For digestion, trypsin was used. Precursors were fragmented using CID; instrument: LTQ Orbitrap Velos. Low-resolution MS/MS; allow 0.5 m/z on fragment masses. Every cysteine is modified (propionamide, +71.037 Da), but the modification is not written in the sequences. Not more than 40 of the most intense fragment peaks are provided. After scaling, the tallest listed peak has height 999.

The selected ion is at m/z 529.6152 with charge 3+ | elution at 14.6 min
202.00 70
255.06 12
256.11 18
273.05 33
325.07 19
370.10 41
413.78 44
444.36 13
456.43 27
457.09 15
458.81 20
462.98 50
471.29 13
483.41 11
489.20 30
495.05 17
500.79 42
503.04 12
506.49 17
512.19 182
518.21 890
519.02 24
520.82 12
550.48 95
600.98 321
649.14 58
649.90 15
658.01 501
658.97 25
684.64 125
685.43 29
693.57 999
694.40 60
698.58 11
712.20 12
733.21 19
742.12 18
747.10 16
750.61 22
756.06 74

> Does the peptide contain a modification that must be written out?
No, none to report.

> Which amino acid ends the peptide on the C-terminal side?
Residue: lysine (K).

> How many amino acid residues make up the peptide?
Residues: 14.

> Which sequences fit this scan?
SNANTCVNQKPIVK
Est. probability: 99%

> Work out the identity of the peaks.
ion	m/z
b2	202.00
b3	273.05
b4-NH3	370.10
y7 2+	413.78
y4	456.43
y13 3+	500.79
y9 2+	550.48
y10 2+	600.98
y11 2+	658.01
y12-H2O 2+ or y12-NH3 2+	684.64
y12 2+	693.57
y13 2+	750.61

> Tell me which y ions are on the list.
y4, y7, y9, y10, y11, y12 and y13.

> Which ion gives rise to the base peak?
The identity of the m/z 693.57 peak is y12 2+: the last 12 residues (ANTCVNQKPIVK), charge 2+.